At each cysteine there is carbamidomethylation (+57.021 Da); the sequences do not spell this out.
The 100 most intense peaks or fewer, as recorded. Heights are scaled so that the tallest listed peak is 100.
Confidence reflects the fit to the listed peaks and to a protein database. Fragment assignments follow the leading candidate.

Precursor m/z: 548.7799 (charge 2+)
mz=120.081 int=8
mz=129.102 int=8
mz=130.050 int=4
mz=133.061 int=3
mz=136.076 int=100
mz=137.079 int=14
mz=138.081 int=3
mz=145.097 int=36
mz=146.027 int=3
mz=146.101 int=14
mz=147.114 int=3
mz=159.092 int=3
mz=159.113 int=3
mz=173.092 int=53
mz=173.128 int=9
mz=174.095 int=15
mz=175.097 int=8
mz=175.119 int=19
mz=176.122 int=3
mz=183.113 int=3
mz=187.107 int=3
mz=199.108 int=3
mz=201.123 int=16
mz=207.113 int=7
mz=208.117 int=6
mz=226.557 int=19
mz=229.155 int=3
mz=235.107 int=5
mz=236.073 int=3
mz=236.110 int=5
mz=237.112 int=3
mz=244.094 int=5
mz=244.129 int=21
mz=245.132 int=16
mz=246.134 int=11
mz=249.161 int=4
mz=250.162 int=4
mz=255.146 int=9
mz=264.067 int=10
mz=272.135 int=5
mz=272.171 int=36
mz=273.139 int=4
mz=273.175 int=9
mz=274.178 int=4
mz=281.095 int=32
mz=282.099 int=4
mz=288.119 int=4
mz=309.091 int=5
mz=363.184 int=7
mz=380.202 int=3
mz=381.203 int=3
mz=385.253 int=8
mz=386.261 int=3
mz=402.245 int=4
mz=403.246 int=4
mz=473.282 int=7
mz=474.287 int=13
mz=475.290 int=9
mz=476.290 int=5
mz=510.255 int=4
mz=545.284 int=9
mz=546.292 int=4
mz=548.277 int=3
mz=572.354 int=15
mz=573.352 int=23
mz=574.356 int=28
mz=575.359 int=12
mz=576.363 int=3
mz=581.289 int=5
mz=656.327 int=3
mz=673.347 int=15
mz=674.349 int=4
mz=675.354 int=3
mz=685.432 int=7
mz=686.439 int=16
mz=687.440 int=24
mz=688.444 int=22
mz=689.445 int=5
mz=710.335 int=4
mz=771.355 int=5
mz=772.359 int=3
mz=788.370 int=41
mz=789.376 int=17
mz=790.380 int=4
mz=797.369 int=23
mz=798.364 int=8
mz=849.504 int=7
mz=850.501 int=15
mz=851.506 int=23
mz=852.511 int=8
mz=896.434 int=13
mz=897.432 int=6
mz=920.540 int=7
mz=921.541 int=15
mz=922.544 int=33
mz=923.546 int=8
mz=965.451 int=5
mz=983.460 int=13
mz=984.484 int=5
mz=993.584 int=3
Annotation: 147.114 [y1]; 363.184 [y3]; 510.255 [y4]; 581.289 [y5]; 710.335 [y6]; 797.369 [y7]; 896.434 [y8]; 983.460 [y9]; 201.123 [b2]; 129.102 [y1-H2O]; 965.451 [y9-H2O]; 183.113 [b2-H2O]; 173.128 [a2]; 120.081 [imm F]; 897.432 [y8 isotope]
Peptide: LSVSEAFSEK (0.90)
Modifications: none; Precursor mass error: +0.4 ppm; Intensity explained: 11%; Bonds covered: 8 of 9; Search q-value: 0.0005; From protein: Methionine--tRNA ligase (metG, A0ABX5QQR1); Location: 475-484

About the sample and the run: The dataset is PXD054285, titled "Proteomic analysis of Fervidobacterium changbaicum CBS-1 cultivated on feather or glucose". In terms of species, the sample is from Fervidobacterium changbaicum. The sample: strain: CBS-1; genome: CP026721. The digest was prepared with trypsin. Instrument used: Orbitrap Exploris 480.